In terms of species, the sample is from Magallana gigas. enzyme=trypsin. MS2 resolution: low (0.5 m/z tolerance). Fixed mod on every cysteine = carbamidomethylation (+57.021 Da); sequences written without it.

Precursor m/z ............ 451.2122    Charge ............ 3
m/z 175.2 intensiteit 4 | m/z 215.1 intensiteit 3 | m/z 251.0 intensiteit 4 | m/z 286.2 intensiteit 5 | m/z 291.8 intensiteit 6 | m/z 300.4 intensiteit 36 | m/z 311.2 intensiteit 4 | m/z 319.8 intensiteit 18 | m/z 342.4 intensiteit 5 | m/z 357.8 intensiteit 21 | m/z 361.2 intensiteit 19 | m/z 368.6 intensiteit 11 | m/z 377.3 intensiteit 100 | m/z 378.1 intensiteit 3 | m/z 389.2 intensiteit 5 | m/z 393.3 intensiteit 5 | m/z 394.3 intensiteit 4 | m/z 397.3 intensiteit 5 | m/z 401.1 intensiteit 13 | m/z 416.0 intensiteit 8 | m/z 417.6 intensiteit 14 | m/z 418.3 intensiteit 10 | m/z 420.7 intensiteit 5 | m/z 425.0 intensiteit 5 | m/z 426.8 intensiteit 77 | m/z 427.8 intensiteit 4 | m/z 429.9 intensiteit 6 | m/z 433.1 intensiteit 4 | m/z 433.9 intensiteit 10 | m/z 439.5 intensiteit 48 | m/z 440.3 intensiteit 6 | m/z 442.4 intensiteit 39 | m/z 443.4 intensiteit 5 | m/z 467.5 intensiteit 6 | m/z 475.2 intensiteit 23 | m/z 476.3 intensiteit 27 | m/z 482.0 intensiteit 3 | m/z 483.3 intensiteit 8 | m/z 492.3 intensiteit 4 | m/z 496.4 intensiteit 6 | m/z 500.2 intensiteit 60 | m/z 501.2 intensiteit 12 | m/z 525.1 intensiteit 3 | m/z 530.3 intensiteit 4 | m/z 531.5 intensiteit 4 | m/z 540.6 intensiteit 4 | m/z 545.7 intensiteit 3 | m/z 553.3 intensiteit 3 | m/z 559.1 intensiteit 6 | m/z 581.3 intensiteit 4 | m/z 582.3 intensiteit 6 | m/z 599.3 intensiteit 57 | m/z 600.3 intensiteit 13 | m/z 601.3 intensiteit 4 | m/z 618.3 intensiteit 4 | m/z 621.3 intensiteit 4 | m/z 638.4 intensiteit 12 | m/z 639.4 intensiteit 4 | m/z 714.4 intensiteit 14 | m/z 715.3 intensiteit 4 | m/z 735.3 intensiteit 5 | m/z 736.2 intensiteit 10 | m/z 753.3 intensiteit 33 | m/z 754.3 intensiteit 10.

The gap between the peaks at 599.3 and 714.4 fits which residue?
The residue matching the gap of 115.1 is aspartate (D), residue mass 115.0.

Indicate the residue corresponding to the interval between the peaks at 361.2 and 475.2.
The gap comes to 114.0. The residue that fits is asparagine (N), residue mass 114.0.

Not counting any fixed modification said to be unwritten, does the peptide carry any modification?
None to report.

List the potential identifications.
GSQQVVDYNGER
Reliability: 99%

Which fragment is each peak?
175.2 → y1
286.2 → y2-H2O
300.4 → b6^2
319.8 → y5^2
357.8 → b7^2
361.2 → y3
377.3 → y6^2
401.1 → b4
426.8 → y7^2
439.5 → b8^2
475.2 → y4
476.3 → y8^2
483.3 → b5-NH3
500.2 → b5
501.2 → b5 isotope
599.3 → b6
600.3 → b6 isotope
621.3 → y5-NH3
638.4 → y5
639.4 → y5 isotope
714.4 → b7
715.3 → b7 isotope
753.3 → y6
754.3 → y6 isotope

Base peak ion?
What appears at m/z 377.3 is y6^2, namely the last 6 residues (DYNGER), charge 2+.